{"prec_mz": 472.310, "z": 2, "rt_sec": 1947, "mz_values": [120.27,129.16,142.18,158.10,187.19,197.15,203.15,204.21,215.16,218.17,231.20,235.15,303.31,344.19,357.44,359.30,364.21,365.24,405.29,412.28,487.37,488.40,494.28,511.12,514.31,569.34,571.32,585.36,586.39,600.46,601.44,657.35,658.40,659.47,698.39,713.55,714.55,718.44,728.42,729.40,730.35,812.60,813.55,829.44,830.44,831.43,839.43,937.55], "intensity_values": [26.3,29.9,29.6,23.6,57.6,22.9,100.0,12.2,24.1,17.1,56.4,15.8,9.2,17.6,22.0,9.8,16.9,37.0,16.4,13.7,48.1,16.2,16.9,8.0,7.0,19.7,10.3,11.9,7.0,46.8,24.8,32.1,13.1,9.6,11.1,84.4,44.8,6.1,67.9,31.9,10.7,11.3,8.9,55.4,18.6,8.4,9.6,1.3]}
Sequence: MVLIALRK (prob. 99%)
PTMs: none
Share of listed intensity explained: 43%
Bonds covered: 5 of 7
Observed mass: 942.605 Da
Order not shown by the fragments: A5-L6, R7-K8
Peaks accounted for:
* 129.16 = y1-H2O
* 203.15 = a2
* 231.20 = b2
* 303.31 = y2
* 344.19 = b3
* 357.44 = y6++
* 487.37 = y4
* 488.40 = y4 13C
* 600.46 = y5
* 601.44 = y5 13C
* 713.55 = y6
* 714.55 = y6 13C
* 812.60 = y7

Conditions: The sample comes from Homo sapiens. Experimental condition: strain: HEK; material: cell lysate; extract: GFP-Trap immunoprecipitation, on-bead trypsin/LysC digest; time: 2 days after transfection. The protease here was trypsin. The spectra come from Orbitrap Fusion, and fragmentation was by HCD. Fragment masses are of low resolution, good to about 0.5 m/z.